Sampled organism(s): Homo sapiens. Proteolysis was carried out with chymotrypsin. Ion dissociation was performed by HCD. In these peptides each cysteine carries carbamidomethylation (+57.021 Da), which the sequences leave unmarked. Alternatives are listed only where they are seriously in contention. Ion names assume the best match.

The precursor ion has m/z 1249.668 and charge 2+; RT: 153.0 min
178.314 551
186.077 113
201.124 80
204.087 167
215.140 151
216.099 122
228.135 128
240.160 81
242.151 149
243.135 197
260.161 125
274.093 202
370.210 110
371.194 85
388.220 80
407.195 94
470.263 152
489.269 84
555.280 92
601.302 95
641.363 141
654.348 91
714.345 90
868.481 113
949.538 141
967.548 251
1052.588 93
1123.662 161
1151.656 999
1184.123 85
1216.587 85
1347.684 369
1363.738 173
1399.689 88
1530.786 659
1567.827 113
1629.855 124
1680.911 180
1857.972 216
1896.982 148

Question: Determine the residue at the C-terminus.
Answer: Leucine or isoleucine [L/I].

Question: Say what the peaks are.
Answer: 201.124 int LS; 215.140 int LT; 216.099 int NT; 242.151 y2-H2O; 243.135 y2-NH3; 260.161 y2; 370.210 y3-H2O; 371.194 y3-NH3; 388.220 y3; 489.269 y4; 641.363 b6; 1052.588 b10; 1123.662 a11; 1151.656 b11; 1184.123 b22++; 1347.684 y12; 1363.738 b13; 1567.827 b15; 1680.911 b16; 1857.972 y17; 1896.982 b18

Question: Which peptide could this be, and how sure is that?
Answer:
* IVNTNVPRASVPDGFLSELTQQL (prob. 98%)

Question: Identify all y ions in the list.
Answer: y2, y3, y4, y12 and y17.

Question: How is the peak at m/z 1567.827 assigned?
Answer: The m/z 1567.827 peak is b15, meaning the first 15 residues (IVNTNVPRASVPDGF), charge 1+.